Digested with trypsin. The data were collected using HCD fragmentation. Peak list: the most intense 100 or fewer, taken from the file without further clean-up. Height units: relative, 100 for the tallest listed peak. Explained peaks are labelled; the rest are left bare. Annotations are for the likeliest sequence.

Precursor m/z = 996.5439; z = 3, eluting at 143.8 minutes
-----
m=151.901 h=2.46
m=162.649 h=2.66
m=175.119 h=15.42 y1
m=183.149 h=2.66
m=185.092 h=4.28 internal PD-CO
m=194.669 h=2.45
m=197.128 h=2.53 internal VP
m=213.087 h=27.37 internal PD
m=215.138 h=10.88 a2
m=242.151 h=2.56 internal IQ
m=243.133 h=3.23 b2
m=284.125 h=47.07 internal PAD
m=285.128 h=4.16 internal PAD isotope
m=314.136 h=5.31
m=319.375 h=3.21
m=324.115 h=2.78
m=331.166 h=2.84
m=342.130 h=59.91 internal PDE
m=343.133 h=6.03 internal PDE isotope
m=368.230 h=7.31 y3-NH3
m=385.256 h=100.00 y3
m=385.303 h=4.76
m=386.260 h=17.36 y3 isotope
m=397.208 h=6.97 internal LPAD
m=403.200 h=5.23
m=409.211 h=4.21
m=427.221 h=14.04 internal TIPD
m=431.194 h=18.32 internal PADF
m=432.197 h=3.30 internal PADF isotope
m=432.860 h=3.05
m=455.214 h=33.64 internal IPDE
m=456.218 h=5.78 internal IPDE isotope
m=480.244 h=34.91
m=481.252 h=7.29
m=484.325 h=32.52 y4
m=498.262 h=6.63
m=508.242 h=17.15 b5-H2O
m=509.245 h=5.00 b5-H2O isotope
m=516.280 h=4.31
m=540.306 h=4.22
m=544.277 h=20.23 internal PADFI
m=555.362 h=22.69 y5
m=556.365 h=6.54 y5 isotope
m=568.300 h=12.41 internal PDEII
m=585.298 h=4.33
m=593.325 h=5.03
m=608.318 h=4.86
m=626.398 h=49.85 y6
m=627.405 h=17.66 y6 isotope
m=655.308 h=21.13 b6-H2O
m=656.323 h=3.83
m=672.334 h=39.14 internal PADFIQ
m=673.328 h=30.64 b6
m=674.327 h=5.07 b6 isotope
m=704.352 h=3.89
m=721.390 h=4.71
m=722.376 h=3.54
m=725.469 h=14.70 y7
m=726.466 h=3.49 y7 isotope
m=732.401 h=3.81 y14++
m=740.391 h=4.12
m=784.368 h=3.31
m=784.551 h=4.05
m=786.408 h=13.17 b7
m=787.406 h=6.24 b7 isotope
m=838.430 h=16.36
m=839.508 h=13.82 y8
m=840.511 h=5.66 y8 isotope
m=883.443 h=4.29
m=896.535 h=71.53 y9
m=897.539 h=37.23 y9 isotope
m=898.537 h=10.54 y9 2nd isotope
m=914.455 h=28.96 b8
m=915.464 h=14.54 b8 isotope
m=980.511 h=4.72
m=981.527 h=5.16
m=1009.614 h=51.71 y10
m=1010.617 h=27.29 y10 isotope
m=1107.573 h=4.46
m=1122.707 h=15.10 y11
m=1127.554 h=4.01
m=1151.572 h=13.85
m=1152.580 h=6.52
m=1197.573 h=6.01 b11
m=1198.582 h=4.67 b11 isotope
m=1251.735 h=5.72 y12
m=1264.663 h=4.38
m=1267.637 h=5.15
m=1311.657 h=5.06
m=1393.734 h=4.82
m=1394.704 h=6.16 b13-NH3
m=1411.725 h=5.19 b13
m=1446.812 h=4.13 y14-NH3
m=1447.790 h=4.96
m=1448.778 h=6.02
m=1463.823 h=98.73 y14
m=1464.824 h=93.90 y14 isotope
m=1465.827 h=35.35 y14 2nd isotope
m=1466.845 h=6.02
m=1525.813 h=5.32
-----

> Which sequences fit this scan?
ELPADFIQPDAITIPDEIIGNVAAVPIR (near certain, 99%)

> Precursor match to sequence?
We calculate m/z 996.5411, so the error is +2.8 ppm.